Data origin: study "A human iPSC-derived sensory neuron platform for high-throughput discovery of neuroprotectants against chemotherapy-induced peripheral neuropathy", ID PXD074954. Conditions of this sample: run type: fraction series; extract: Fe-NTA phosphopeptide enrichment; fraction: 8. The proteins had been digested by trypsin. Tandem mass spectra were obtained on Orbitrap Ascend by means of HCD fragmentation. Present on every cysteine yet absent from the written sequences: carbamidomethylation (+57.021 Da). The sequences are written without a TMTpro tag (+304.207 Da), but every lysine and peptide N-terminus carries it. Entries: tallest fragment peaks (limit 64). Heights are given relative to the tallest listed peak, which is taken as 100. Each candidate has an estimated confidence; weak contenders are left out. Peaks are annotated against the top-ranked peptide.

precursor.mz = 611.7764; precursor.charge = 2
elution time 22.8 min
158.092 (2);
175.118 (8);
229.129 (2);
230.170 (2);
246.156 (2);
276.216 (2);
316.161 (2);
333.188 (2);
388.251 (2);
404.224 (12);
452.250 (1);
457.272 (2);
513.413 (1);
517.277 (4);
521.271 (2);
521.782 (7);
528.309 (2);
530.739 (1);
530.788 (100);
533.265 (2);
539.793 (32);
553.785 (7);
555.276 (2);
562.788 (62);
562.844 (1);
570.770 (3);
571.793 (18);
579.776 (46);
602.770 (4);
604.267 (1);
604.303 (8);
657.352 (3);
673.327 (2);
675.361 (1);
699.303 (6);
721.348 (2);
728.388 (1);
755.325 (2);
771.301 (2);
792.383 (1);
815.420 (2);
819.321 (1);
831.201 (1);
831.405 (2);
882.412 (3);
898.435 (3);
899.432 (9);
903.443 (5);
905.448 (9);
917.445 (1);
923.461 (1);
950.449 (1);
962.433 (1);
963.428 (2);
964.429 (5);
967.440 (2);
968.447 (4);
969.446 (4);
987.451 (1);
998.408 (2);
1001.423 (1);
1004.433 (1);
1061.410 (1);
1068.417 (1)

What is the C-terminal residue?
The residue is arginine (R).

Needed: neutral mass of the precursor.
Result 1221.538 Da; calc: (m/z − 1.00728) × 2.

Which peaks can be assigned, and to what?
175.118 [y1 +R]; 246.156 [y2 +A]; 333.188 [y3 +S]; 404.224 [y4 +A]; 533.265 [y5 +E]; 604.303 [y6 +A]; 771.301 [y7 +S[Phospho]]; 452.250 [b1 +M[Oxidation]]; 819.321 [b4 +S[Phospho]AE]; 158.092 [y1-NH3]; 229.129 [y2-NH3]; 316.161 [y3-NH3]; 673.327 [y7-H3PO4]; 521.271 [b2-H3PO4]; 721.348 [b4-H3PO4]; 755.325 [b4-CH4SO]; 792.383 [b5-H3PO4]; 950.449 [b7-H3PO4]; 562.788 [prec-H3PO4²⁺]; 579.776 [prec-CH4SO²⁺]; 602.770 [prec-H2O²⁺]

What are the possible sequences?
M[Oxidation]S[Phospho]AEASAR
How sure: 0.99

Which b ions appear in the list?
b1 and b4.

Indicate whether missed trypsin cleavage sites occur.
No missed cleavages.

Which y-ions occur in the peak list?
y1, y2, y3, y4, y5, y6 and y7.